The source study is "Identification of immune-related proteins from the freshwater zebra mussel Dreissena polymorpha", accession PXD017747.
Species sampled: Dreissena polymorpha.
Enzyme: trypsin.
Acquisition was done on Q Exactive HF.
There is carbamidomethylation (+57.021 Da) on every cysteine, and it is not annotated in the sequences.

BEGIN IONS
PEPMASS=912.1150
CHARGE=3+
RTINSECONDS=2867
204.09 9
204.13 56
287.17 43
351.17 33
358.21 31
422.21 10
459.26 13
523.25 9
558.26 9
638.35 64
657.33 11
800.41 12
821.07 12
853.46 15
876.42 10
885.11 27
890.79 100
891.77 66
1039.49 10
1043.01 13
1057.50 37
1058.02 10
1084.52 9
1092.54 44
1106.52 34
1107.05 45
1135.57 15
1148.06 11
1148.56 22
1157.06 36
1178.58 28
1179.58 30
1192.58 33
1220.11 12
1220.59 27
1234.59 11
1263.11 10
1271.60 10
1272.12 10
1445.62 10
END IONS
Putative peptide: TGDAGRVPVCASCGGPIRGPFVTAM[Oxidation]GK
Confidence: 0.90
Calculated mass: 2733.3149 Da
Bond coverage: 9 of 26
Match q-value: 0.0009
Observed mass: 2733.323 Da
Order not shown by the fragments: T1-R6, P8-V9, C10-A11, S12-G15, P16-V22, G26-K27
Labelled peaks: 204.13 y2, 287.17 y3-CH4SO, 1157.06 b23++, 1106.52 b22++, 1192.58 b24++, 351.17 y3, 358.21 y4-CH4SO, 1148.56 b23-NH3++, 853.46 b9, 459.26 y5-CH4SO, 657.33 b7, 1148.06 b23-H2O++, 422.21 y4, 1039.49 y20++, 1445.62 b15, 1084.52 b11, 558.26 b6, 523.25 y5